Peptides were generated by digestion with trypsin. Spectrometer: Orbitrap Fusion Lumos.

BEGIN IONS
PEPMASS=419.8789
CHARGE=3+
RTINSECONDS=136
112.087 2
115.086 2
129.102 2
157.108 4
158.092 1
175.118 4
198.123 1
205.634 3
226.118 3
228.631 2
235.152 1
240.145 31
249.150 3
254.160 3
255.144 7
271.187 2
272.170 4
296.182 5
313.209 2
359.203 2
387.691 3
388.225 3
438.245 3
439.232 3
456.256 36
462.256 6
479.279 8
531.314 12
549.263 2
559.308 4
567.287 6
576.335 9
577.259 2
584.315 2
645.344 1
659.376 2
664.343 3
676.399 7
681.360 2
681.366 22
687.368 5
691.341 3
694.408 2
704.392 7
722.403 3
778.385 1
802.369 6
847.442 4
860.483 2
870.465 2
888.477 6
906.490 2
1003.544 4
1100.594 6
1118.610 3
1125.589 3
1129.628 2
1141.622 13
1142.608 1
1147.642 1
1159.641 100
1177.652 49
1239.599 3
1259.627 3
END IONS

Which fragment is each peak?
175.118 [y1] | 272.170 [y2] | 359.203 [y3] | 456.256 [y4] | 228.631 [y4^2+] | 584.315 [y5] | 1142.608 [y10] | 802.369 [b7] | 157.108 [y1-H2O] | 158.092 [y1-NH3] | 254.160 [y2-H2O] | 255.144 [y2-NH3] | 438.245 [y4-H2O] | 439.232 [y4-NH3] | 567.287 [y5-NH3] | 112.087 [imm R-NH3]

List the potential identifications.
DIM(ox)LANQPSPR, very strong, 99%

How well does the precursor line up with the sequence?
Since the calculated m/z is 419.8801, the error works out to -2.7 ppm.

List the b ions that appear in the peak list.
b7.